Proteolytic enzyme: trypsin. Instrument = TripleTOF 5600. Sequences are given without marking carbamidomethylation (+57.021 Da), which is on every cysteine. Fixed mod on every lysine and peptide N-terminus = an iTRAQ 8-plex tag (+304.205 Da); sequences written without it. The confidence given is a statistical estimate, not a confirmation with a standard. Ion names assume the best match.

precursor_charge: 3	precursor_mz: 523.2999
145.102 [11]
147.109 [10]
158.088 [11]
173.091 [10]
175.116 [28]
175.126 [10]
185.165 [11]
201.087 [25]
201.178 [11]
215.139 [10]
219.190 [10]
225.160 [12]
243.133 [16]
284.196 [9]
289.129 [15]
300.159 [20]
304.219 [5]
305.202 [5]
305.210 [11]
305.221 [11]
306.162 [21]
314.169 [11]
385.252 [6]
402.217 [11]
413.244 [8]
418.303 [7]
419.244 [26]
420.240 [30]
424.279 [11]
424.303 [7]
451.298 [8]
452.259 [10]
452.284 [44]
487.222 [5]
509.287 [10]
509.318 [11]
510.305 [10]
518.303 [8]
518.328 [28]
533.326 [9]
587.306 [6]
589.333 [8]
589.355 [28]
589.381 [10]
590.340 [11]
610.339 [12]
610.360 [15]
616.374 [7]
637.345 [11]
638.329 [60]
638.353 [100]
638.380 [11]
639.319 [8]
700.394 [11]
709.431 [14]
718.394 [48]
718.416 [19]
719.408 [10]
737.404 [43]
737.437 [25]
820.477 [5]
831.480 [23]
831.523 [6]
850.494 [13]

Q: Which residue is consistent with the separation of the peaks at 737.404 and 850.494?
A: They sit 113.090 apart, and that matches leucine or isoleucine (L/I) (residue mass 113.084).

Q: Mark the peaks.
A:
175.12  y1
306.16  y2
419.24  y3
518.30  y4
589.36  y5
718.39  y6
831.48  y7
452.28  b1
638.35  b3
737.40  b4
850.49  b5
289.13  y2-NH3
402.22  y3-NH3
700.39  y6-H2O
719.41  b4-H2O
424.28  a1
610.36  a3
173.09  int(EA-CO)
201.09  int(EA)
215.14  int(IE-CO)
243.13  int(IE)
284.20  int(AVI)
300.16  int(EAV)
314.17  int(IEA)
413.24  int(VIEA)

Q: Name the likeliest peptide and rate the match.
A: FGEVIEAVIMR
Confidence in the match: 99%